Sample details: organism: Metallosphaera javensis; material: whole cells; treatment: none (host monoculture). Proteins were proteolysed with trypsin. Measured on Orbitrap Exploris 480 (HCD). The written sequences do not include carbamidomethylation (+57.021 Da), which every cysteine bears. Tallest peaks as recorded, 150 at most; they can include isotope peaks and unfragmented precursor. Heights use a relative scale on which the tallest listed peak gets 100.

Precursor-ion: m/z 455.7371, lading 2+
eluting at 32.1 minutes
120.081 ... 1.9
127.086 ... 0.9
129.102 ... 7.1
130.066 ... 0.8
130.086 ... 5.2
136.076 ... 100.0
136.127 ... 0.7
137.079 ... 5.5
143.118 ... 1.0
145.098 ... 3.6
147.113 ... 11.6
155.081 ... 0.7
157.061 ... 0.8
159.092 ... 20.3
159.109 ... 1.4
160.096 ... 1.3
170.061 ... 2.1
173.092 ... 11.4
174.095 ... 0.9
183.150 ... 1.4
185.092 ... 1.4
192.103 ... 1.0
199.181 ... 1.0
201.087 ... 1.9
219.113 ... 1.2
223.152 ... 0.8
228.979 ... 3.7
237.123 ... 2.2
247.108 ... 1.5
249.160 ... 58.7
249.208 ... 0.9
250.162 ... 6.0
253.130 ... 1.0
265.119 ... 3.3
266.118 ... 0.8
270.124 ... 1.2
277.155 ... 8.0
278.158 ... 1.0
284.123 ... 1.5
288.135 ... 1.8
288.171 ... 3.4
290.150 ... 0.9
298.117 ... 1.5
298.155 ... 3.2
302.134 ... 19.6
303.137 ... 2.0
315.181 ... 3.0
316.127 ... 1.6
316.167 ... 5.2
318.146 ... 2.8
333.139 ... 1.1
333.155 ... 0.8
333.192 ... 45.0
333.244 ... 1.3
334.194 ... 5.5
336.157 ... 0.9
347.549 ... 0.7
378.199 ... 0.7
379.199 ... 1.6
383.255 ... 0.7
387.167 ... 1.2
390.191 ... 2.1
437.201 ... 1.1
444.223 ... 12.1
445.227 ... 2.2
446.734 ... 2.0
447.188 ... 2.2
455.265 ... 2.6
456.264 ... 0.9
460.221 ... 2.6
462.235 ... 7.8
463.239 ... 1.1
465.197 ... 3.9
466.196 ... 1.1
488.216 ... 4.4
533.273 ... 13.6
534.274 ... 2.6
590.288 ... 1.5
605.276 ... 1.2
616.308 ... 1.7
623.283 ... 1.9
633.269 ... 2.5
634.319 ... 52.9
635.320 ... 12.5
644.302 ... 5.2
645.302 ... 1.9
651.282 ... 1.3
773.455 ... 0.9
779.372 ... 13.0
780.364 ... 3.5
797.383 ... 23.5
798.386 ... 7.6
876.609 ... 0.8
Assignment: LYTAEWK
How sure: high, 99%
Other contenders: n/a
PTMs: none; Molecular formula: C44H63N9O12; Matched intensity: 89%; Cleavages seen: 6 of 6; Order not fixed by the main ion series: none
Ion assignments: 129.102 y1-H2O, 130.086 y1-NH3, 136.076 imm(Y), 137.079 imm(Y) 13C, 145.098 int TA-CO, 147.113 y1, 155.081 int TA-H2O, 159.092 imm(W), 160.096 imm(W) 13C, 173.092 int TA, 174.095 int TA 13C, 201.087 int AE, 237.123 int YT-CO, 247.108 int YT-H2O, 249.160 a2, 250.162 a2 13C, 265.119 int YT, 277.155 b2, 278.158 b2 13C, 284.123 int TAE-H2O, 288.135 int EW-CO, 298.117 int EW-H2O, 302.134 int TAE, 303.137 int TAE 13C, 315.181 y2-H2O, 316.127 int EW, 316.167 y2-NH3, 318.146 int YTA-H2O, 333.192 y2, 334.194 y2 13C, 336.157 int YTA, 378.199 b3, 387.167 int AEW, 390.191 y6-H2O^2+, 444.223 y3-H2O, 445.227 y3-H2O 13C, 446.734 parent-H2O^2+, 462.235 y3, 463.239 y3 13C, 465.197 int YTAE, 466.196 int YTAE 13C, 488.216 int TAEW, 533.273 y4, 534.274 y4 13C, 616.308 y5-H2O, 634.319 y5, 635.320 y5 13C, 779.372 y6-H2O, 780.364 y6-NH3, 797.383 y6, 798.386 y6 13C